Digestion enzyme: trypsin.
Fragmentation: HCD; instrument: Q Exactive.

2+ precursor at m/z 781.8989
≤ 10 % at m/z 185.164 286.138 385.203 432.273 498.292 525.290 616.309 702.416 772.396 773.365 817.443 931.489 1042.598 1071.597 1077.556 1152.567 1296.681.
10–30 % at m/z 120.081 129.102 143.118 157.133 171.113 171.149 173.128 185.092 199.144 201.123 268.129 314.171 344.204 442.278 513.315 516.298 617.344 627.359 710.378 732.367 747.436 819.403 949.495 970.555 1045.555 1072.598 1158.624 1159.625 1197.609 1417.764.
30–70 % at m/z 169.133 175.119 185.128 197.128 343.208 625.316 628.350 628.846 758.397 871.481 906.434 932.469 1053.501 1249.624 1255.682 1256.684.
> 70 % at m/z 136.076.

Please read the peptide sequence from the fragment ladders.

The precursor is at m/z 781.8989, its charge is 2+, and its neutral mass is 1561.783 Da.

With water plus a proton (19.018) as the starting point, the y ladder from the C-terminus reads:
y1 175.119: +156.101 = R
y 516.298: +341.179 = a gap, not read here
y 617.344: +101.046 = T
y 732.367: +115.023 = D
y 819.403: +87.036 = S
y 906.434: +87.031 = S
y 1053.501: +147.067 = F
y 1152.567: +99.066 = V
y 1249.624: +97.057 = P
Last y -> MH+ (whole peptide): 313.17 = a gap, not read here

We read the b series from the N-terminus, starting from a proton (1.007):
b2 185.128: +184.121 = a mass that would fit A + L/I
b3 314.171: +129.043 = E

What the steps support is <gap 184.121>EPVFSSDT<gap 341.179>R; they leave the rest open.

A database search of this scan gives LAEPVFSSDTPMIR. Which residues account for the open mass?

184.121: LA, 184.121 by calculation
341.179: PMI, 341.177 by calculation
Calculated mass 1561.781 Da; observed 1561.783 Da.

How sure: 99%
Annotation: imm F (120.081) | a2 (157.133) | y1 (175.119) | b2 (185.128) | b3 (314.171) | y4 (516.298) | y11-H2O(2+) (616.309) | y5 (617.344) | y11(2+) (625.316) | y6 (732.367) | y7 (819.403) | y8 (906.434) | y9 (1053.501) | y10 (1152.567) | y11 (1249.624)